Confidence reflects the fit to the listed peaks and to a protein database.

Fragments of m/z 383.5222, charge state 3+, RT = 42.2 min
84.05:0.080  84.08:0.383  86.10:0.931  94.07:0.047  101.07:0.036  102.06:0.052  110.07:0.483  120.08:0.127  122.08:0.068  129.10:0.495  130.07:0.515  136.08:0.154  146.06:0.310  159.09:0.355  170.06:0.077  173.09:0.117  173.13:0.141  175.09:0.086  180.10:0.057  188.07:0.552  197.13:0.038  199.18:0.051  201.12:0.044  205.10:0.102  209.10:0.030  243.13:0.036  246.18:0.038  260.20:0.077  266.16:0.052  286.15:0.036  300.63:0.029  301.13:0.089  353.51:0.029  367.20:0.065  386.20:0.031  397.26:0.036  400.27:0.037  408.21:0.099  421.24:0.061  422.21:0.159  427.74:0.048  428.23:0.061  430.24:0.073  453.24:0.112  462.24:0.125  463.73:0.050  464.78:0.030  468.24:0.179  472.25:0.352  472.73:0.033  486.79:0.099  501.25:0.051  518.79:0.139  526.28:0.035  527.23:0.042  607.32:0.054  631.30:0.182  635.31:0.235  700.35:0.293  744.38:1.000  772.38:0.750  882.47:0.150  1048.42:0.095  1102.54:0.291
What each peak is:
- y(1), 205.10
- b(2), 201.12
- b(4), 472.25
- b(5), 635.31
- b(6), 772.38
- b(7)++, 422.21
- b(8)++, 472.73
- b(8)-H2O++, 463.73
- a(2), 173.13
- a(5), 607.32
- a(6), 744.38
- immonium H, 110.07
- immonium Y, 136.08
- immonium W, 159.09
Shortlist:
- TVRDYHATW (0.99)
Modifications: none | Chemical formula: C52H73N15O15 | Calculated monoisotopic mass: 1147.5411 Da | Precursor mass error: +3.2 ppm | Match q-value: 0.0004 | Protein match: Rho GTPase-activating protein 5 (ARHGAP5, Q13017) | Observed mass: 1147.545 Da

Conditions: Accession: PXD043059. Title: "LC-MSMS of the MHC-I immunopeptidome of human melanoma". The sample was obtained from Homo sapiens. Conditions of this sample: extract: MHC class I immunoprecipitated peptides. Which protease was used? None; the peptides were measured undigested. Run on orbitrap.